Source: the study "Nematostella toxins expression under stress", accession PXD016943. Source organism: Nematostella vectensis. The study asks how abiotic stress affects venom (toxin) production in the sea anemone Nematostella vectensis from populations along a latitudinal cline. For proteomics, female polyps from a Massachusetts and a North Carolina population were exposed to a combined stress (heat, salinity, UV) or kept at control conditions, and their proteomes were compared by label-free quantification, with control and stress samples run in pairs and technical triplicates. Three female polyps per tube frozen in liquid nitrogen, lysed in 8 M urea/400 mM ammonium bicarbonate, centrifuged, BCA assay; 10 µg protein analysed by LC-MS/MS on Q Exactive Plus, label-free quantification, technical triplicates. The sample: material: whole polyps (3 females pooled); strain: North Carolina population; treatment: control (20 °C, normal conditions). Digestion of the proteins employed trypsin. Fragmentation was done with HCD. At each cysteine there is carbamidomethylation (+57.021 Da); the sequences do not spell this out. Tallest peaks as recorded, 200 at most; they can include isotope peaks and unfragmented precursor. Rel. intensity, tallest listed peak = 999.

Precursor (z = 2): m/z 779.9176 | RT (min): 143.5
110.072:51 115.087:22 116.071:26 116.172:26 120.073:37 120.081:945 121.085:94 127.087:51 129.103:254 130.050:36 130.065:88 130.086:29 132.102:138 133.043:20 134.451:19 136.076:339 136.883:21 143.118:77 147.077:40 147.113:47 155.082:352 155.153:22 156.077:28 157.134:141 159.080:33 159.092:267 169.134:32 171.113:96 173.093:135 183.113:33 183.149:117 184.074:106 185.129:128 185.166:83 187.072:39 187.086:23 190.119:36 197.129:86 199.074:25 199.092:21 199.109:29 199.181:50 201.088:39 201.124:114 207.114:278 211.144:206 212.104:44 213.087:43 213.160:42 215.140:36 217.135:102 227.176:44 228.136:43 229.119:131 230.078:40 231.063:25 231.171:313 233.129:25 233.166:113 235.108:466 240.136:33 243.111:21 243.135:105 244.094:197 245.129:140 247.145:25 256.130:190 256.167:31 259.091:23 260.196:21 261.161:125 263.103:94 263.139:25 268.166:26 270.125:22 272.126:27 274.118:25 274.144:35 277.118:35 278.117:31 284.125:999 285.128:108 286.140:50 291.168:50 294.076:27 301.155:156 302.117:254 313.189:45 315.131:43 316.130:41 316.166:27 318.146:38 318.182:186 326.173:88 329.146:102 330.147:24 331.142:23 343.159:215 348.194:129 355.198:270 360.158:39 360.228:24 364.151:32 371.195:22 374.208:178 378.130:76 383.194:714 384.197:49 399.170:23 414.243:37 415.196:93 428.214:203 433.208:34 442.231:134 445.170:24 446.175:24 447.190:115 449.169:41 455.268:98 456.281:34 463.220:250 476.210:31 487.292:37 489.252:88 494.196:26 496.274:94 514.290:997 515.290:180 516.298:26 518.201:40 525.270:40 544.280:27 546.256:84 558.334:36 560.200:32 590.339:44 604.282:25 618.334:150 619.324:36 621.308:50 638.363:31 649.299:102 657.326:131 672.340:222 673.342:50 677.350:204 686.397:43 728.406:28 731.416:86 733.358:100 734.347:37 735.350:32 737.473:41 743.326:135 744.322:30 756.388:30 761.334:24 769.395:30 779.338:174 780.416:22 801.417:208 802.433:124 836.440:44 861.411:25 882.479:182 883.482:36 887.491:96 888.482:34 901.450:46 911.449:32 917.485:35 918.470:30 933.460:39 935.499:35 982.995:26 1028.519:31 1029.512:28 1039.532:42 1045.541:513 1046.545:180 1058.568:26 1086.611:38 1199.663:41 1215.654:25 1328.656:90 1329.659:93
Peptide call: LAQDPFPLYPGEVL
P(correct): 0.99
PTMs: none
Chemical formula: C75H111N15O21
Calculated monoisotopic mass: 1557.8079 Da
Bonds covered: 10 of 13
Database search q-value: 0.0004
Source protein: Major vault protein (NEMVEDRAFT_v1g190506, A7SJL4)
Organism: Nematostella vectensis
Measured neutral mass: 1557.821 Da
Specificity: one end was not made by the enzyme
Fragment matches: 120.081 = imm F; 121.085 = imm F 13C; 132.102 = y1; 136.076 = imm Y; 157.134 = a2; 185.129 = b2; 213.160 = y2-H2O; 231.171 = y2; 284.125 = internal-PGE; 285.128 = internal-PGE 13C; 286.140 = internal-GEV; 313.189 = b3; 315.131 = internal-AQD; 318.146 = internal-YPG; 360.158 = internal-DPF; 374.208 = internal-PLY; 383.194 = internal-PGEV; 384.197 = internal-PGEV 13C; 428.214 = b4; 447.190 = internal-YPGE; 455.268 = internal-PFPL; 496.274 = y5-H2O; 514.290 = y5; 515.290 = y5 13C; 516.298 = y5 13C2; 525.270 = b5; 618.334 = internal-PFPLY; 657.326 = internal-PLYPGE; 672.340 = b6; 673.342 = b6 13C; 677.350 = y6; 769.395 = b7; 882.479 = b8; 883.482 = b8 13C; 887.491 = y8; 1028.519 = b9-NH3; 1045.541 = b9; 1046.545 = b9 13C; 1328.656 = b12; 1329.659 = b12 13C